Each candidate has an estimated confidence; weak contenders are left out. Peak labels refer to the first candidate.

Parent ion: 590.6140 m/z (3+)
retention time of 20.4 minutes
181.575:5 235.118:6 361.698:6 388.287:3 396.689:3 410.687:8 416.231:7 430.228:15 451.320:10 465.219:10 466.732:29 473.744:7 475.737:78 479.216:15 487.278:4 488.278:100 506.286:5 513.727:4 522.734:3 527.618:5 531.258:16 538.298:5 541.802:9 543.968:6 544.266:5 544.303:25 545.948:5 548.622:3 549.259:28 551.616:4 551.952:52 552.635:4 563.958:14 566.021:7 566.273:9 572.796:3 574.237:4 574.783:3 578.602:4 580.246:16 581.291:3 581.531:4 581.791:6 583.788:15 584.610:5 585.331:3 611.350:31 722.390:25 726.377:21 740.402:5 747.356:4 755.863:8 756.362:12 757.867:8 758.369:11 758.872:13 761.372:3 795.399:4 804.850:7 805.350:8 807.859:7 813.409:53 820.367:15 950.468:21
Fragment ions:
mz,ion
488.278,b3-H3PO4
475.737,y5++
813.409,y4
611.350,y2
466.732,y5-H2O++
722.390,b5-H3PO4
950.468,y5
726.377,y3
531.258,b8-H3PO4++
580.246,b8++
583.788,y7-H2O++
479.216,b6++
820.367,b5
430.228,b6-H3PO4++
451.320,y1
410.687,b5++
473.744,b7-H3PO4++
235.118,PH internal
361.698,b5-H3PO4++
584.610,prec-H2O+++
544.266,y6++
795.399,y4-H2O
513.727,b7-H2O++
574.237,PHHSD internal
585.331,b4-H3PO4
522.734,b7++
Call: [TMTpro]-GGS[Phospho]PHHSDC[Carbamidomethyl]K[TMTpro]
How sure: 0.99
Formula: C58[13C]14H115N18[15N]4O25PS | Calculated mass: 1768.8213 Da | Precursor mass error: -0.6 ppm | Share of listed intensity explained: 61% | Organism: Mus musculus | Residues whose order the peaks leave open: G1-P4

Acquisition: organism=Mus musculus. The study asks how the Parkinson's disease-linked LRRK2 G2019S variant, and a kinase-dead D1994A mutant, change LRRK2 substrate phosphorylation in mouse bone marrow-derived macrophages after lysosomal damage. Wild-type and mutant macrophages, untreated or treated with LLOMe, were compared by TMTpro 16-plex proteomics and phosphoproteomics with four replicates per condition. Recorded for this sample: material: bone marrow-derived macrophages. The proteins underwent trypsin digestion. Instrument: Orbitrap Eclipse; fragmentation: CID.